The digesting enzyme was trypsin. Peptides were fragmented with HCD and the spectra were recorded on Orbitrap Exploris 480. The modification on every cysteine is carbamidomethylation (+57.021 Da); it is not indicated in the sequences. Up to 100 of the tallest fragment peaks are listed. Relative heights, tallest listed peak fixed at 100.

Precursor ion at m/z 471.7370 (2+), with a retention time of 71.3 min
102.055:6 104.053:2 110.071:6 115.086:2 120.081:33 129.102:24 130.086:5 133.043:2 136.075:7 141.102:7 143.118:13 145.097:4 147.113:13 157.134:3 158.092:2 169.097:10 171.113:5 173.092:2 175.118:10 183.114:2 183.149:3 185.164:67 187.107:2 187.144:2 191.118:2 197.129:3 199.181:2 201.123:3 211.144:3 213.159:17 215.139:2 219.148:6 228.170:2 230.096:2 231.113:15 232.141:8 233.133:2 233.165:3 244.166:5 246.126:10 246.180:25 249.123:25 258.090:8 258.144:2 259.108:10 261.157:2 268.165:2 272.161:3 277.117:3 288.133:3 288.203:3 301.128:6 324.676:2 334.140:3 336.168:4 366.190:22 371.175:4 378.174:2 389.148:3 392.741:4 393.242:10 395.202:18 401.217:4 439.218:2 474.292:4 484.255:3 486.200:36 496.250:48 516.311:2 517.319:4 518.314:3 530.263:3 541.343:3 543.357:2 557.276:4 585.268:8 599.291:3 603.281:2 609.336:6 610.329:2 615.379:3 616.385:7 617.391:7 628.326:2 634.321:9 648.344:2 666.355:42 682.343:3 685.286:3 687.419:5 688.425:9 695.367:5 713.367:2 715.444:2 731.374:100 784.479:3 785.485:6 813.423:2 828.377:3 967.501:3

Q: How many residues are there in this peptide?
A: 8 residues.

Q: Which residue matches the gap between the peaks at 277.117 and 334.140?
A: The two peaks differ by 57.023; this matches glycine (G), residue mass 57.021.

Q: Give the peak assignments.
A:
- y1, 175.118
- y2, 232.141
- y3, 395.202
- y4, 496.250
- y5, 609.336
- y6, 666.355
- y7, 813.423
- b2, 277.117
- b3, 334.140
- y1-NH3, 158.092
- y3-NH3, 378.174
- y6-H2O, 648.344
- y6-H2O++, 324.676
- b2-H2O, 259.108
- b5-H2O, 530.263
- a1, 102.055
- a2, 249.123
- internal GLT, 272.161
- F immonium, 120.081
- Y immonium, 136.075

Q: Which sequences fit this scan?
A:
1. EFGLTYGR (almost certain)

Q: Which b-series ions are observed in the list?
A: b2 and b3.

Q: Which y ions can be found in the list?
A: y1, y2, y3, y4, y5, y6 and y7.